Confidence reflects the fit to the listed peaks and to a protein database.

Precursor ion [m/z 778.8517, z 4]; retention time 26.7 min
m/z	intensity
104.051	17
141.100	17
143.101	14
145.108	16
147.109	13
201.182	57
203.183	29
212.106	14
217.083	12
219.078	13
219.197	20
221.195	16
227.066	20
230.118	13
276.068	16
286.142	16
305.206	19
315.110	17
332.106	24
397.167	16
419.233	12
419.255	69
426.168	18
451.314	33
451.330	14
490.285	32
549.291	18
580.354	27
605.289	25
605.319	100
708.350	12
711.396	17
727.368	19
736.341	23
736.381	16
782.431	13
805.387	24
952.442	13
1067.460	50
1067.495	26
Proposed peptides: {"(+304.21)-NADMSEDM(+15.99)QQDAVDC(+57.02)ATQAMEK(+304.21)": "90%"}
Molecular formula: C109[13C]14H202N34[15N]2O49S4 | Matched intensity: 50% | Bond coverage: 10 of 21
Fragment matches: 104.051 [Imm-M], 217.083 [SE internal], 219.078 [MS internal], 332.106 [SED internal], 419.255 [b1+], 451.314 [y1+], 490.285 [b2+], 580.354 [y2+], 605.319 [b3+], 711.396 [y3+], 736.341 [b4+], 782.431 [y4+], 805.387 [b5-H2O+], 952.442 [b6+], 1067.460 [b7+]

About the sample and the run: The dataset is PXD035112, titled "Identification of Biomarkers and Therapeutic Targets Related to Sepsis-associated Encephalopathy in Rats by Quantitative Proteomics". Origin (species): Rattus norvegicus. Sample details: strain: Sprague-Dawley; material: whole brain tissue; time: 24 h after surgery; mixed groups: cecal ligation and puncture sepsis and sham surgery. The proteins were cleaved with trypsin. Acquisition instrument: TripleTOF 5600.